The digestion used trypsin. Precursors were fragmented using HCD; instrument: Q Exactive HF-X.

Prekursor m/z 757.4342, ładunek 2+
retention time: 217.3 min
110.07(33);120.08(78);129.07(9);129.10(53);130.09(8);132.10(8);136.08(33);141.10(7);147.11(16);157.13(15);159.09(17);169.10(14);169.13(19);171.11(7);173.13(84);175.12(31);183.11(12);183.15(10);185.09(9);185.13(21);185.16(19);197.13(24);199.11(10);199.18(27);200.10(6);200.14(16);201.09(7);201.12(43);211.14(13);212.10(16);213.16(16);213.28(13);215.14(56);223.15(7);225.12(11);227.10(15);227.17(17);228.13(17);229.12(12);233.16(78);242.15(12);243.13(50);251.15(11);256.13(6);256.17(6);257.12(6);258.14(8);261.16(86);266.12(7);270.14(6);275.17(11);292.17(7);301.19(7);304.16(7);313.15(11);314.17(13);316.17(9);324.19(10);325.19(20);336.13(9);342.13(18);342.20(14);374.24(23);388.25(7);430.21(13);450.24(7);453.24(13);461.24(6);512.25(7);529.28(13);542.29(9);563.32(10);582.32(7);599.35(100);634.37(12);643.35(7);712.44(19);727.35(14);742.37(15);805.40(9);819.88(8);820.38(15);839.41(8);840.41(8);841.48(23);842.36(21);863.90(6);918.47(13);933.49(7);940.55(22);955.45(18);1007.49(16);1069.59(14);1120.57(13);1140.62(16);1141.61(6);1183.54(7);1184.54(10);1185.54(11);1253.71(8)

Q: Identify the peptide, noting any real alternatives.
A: FLLAEVEIPNIQK, high

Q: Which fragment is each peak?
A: 120.08 = imm(F), 129.10 = y1-H2O, 130.09 = y1-NH3, 147.11 = y1, 233.16 = a2, 258.14 = y2-NH3, 261.16 = b2, 275.17 = y2, 314.17 = internal-LAE, 324.19 = internal-VEI-H2O, 325.19 = internal-IPN, 342.20 = internal-VEI, 374.24 = b3, 388.25 = y3, 453.24 = internal-PNIQ, 582.32 = y5-NH3, 599.35 = y5, 712.44 = y6, 841.48 = y7, 940.55 = y8, 1069.59 = y9, 1140.62 = y10, 1253.71 = y11

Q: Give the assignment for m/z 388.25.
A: The ion observed at m/z 388.25 is y3. It represents the last 3 residues (IQK), charge 1+.